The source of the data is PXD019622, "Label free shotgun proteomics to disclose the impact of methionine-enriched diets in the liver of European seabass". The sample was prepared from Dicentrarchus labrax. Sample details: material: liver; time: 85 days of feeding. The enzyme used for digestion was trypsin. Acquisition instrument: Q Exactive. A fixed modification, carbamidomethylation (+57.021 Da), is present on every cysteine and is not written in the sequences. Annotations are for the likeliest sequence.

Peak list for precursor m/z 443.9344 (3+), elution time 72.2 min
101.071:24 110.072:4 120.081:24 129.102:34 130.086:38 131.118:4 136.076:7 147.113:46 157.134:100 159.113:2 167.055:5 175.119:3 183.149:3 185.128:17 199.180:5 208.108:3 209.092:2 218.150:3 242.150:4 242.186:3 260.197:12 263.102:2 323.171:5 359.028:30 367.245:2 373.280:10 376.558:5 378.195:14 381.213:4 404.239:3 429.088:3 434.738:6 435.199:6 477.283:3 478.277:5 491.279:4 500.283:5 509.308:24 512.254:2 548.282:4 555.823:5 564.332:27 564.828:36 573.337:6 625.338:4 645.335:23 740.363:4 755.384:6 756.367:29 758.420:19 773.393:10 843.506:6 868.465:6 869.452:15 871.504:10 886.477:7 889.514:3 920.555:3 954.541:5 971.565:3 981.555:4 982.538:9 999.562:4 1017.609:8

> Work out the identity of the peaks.
a2+ 157.134; y1+ 147.113; y1-NH3+ 130.086; y9-NH3++ 564.828; y1-H2O+ 129.102; y9-H2O++ 564.332; y8++ 509.308; immonium Q 101.071; internal-PIRYD 645.335; internal-PIRYDL 758.420; b2+ 185.128; y2+ 260.197; y3+ 373.280; y8+ 1017.609; immonium Y 136.076; y9++ 573.337; internal-RYD 435.199; internal-IRYD 548.282; internal-IQ 242.150; y7+ 920.555; y6++ 404.239; y2-H2O+ 242.186; internal-PIR 367.245

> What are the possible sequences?
AIQPIRYDLLK
Estimated confidence: 0.99
Other candidates: n/a

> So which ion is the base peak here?
The ion at m/z 157.134 is a2+, corresponding to the first 2 residues (AI), charge 1+, minus CO.

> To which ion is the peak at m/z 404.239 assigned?
m/z 404.239 is y6++: the last 6 residues (RYDLLK), charge 2+.

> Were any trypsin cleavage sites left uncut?
No cut occurred after R6, so the count is 1.

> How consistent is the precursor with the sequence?
We calculate m/z 443.9345, so the error is -0.2 ppm.